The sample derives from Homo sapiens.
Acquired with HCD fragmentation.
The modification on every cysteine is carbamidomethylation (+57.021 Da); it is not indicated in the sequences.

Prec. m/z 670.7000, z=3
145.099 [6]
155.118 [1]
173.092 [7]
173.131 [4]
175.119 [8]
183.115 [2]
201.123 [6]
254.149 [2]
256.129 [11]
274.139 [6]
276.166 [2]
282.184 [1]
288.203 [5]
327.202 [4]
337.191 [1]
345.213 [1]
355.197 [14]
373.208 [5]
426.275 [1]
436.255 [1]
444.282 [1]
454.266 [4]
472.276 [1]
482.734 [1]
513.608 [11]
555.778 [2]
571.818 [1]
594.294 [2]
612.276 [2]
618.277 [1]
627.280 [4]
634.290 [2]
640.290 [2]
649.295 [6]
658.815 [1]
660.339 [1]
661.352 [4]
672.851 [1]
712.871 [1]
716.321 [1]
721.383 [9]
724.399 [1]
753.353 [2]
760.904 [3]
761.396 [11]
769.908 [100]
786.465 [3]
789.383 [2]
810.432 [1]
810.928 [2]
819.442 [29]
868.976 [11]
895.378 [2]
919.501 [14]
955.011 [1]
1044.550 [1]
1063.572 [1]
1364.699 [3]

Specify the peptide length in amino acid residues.
18 residues long.

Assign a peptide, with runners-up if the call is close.
TATVVPPSGREEPCLLKR
Estimated probability: 0.99
Alternatives: none

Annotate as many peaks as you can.
- 175.12: y1
- 345.21: y5^2
- 786.47: y6
- 1044.55: y8
- 672.85: y11^2
- 721.38: y12^2
- 769.91: y13^2
- 819.44: y14^2
- 868.98: y15^2
- 919.50: y16^2
- 955.01: y17^2
- 173.09: b2
- 274.14: b3
- 373.21: b4
- 472.28: b5
- 810.43: b9
- 712.87: y12-NH3^2
- 760.90: y13-H2O^2
- 761.40: y13-NH3^2
- 810.93: y14-NH3^2
- 256.13: b3-H2O
- 355.20: b4-H2O
- 454.27: b5-H2O
- 789.38: b15-NH3^2
- 145.10: a2
- 444.28: a5
- 201.12: int(TV)